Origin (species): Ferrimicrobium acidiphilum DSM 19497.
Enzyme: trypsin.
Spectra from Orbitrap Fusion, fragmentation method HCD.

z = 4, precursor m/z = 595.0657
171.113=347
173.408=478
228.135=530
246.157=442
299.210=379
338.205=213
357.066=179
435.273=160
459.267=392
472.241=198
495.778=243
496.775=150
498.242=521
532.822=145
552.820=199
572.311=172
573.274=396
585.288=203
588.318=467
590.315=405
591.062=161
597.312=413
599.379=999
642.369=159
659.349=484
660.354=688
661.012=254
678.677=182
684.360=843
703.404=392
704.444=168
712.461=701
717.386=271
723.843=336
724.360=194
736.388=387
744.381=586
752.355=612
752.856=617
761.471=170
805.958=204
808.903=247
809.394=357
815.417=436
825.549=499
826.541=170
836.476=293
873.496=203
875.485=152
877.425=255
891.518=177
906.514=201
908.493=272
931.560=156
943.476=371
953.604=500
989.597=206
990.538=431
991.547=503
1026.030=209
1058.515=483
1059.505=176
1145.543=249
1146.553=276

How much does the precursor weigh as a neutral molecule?
Taking the proton mass 1.00728 off the m/z and then multiplying by 4 gives 2376.234 Da.

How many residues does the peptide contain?
It contains 24 residues.

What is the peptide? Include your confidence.
GLGVALLHLGPGFSN[Deamidated]GAAFVHDAR
Probability correct: 0.98

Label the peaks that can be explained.
171.113: b2
228.135: b3
246.157: y2
435.273: internal ALLH
472.241: y9^2
498.242: y4
573.274: y11^2
585.288: y17^3
597.312: y5
684.360: y20^3
717.386: y21^3
723.843: y14^2
736.388: y22^3
744.381: y6
752.355: y15^2
752.856: y15^2 13C
761.471: b8
808.903: y16^2
815.417: y7
877.425: y17^2
931.560: b10
943.476: y9
1026.030: y20^2
1058.515: y10
1145.543: y11
1146.553: y11 13C